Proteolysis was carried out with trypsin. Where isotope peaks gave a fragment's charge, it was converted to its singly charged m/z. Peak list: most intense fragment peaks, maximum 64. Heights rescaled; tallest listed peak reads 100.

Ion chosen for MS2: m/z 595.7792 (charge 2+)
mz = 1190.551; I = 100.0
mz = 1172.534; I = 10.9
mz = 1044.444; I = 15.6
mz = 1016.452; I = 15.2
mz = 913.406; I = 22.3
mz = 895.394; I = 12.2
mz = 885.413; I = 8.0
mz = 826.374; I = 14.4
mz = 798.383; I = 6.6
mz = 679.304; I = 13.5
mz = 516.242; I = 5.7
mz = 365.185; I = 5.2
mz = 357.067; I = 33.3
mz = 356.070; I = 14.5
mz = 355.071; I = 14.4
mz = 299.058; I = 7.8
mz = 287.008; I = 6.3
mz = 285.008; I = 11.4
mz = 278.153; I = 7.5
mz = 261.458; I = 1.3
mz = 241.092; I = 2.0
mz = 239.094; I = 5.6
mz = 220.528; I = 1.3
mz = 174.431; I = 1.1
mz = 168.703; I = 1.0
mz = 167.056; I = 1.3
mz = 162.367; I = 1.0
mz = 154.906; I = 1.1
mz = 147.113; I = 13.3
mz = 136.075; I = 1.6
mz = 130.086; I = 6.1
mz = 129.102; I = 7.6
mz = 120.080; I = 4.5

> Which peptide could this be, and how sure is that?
{"RTEEYFSMK": "99%"}

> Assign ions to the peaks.
y1 147.113
y2 278.153
y3 365.185
b4 516.242
b5 679.304
b6 826.374
b7 913.406
b8 1044.444
y1-H2O 129.102
y1-NH3 130.086
b7-H2O 895.394
a6 798.383
a7 885.413
a8 1016.452
p 1190.551
imm(F) 120.080
imm(Y) 136.075

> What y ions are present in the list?
y1, y2 and y3.

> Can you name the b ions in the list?
b4, b5, b6, b7 and b8.

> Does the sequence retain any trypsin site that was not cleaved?
Count: 1. Location: after R1.